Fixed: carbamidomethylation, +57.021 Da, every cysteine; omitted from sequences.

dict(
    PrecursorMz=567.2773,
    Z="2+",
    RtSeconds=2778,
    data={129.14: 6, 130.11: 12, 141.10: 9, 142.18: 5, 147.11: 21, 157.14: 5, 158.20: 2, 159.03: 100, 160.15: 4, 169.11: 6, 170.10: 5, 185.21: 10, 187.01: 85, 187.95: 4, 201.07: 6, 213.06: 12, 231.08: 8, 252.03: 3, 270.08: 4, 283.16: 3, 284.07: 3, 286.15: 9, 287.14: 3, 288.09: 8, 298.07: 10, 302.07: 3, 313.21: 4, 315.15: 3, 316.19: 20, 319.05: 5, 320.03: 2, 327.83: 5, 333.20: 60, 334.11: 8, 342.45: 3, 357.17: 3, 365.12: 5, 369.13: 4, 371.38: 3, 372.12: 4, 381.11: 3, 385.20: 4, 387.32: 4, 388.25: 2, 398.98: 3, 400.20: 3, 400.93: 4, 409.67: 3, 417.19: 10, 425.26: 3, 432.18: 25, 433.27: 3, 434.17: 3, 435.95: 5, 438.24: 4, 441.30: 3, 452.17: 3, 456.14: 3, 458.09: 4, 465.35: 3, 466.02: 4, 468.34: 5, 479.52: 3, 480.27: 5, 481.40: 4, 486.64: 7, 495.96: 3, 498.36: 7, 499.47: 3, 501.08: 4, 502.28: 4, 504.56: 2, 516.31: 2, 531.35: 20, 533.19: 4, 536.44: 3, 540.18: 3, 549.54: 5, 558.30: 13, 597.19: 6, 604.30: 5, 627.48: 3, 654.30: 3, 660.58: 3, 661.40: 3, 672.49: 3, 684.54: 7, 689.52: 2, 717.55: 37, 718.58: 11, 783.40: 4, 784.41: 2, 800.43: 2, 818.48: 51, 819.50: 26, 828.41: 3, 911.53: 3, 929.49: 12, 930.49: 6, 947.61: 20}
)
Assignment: DAETGEVVWK
Assignment confidence: 0.99
Not ruled out: none found
PTMs: none
Calculated monoisotopic mass: 1132.5401 Da
Precursor mass error: -0.0 ppm
Explained intensity: 53%
Order not shown by the fragments: D1-A2, G5-E6
Assignments: 129.14: y1-H2O+ | 130.11: y1-NH3+ | 147.11: y1+ | 169.11: b2-H2O+ | 187.01: b2+ | 288.09: a3+ | 298.07: b3-H2O+ | 316.19: b3+ or y2-NH3+ | 333.20: y2+ | 417.19: b4+ | 432.18: y3+ | 433.27: y3+ isotope | 531.35: y4+ | 558.30: precursor-H2O++ | 717.55: y6+ | 718.58: y6+ isotope | 783.40: b8-H2O+ | 784.41: b8-H2O+ isotope | 800.43: y7-H2O+ | 818.48: y7+ | 819.50: y7+ isotope | 929.49: y8-H2O+ | 947.61: y8+

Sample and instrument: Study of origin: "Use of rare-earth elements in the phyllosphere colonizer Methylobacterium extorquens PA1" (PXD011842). Organism(s): Methylorubrum extorquens PA1. Sample details: strain: PA1; material: bacterial cells; setting: in planta (Arabidopsis thaliana phyllosphere). Digestion: trypsin. Acquisition: HCD on Orbitrap Fusion. MS2 resolution: low (0.5 m/z tolerance).